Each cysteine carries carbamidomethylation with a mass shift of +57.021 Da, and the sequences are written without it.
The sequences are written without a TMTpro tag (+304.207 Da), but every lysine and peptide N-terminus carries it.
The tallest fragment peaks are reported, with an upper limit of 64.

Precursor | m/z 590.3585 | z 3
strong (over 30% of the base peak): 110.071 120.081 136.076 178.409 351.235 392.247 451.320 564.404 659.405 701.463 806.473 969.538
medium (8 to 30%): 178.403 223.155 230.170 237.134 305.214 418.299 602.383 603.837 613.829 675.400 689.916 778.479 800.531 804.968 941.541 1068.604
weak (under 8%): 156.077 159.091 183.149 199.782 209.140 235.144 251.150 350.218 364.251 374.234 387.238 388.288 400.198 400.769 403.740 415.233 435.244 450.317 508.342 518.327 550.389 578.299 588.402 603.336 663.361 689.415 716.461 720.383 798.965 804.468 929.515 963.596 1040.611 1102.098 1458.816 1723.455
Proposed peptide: SPLGFYVHLK (99%)
Modifications: only the fixed ones
Chemical formula: C73[13C]14H135N15[15N]4O19
Theoretical neutral mass: 1768.0533 Da
Precursor error: +0.2 ppm
Intensity explained: 72%
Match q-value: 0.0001
From protein: RNA-binding protein 12B (RBM12B, Q8IXT5)
Protein positions: 280-289
Species: Homo sapiens
Measured neutral mass: 1768.054 Da
Peak assignments:
- y1 +K, 451.320
- y2 +L, 564.404
- y3 +H, 701.463
- y3++, 351.235
- y4 +V, 800.531
- y4++, 400.769
- y5 +Y, 963.596
- y9++, 689.415
- b1 +S, 392.247
- b3 +PL, 602.383
- b4 +G, 659.405
- b5 +F, 806.473
- b6 +Y, 969.538
- b7 +V, 1068.604
- b8++ +H, 603.336
- a1, 364.251
- a5, 778.479
- a6, 941.541
- a7, 1040.611
- int. VH-CO, 209.140
- int. HL-CO, 223.155
- int. VH, 237.134
- int. HL, 251.150
- int. VHL, 350.218
- int. YVH, 400.198
- int. PLGF, 415.233
- int. PLGFY, 578.299
- imm H, 110.071
- imm F, 120.081
- imm Y, 136.076
- cleaved tag, 305.214

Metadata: The sample was taken from Homo sapiens. Proteins were cut into peptides with trypsin. The spectra come from Orbitrap Fusion Lumos, and fragmentation was by HCD.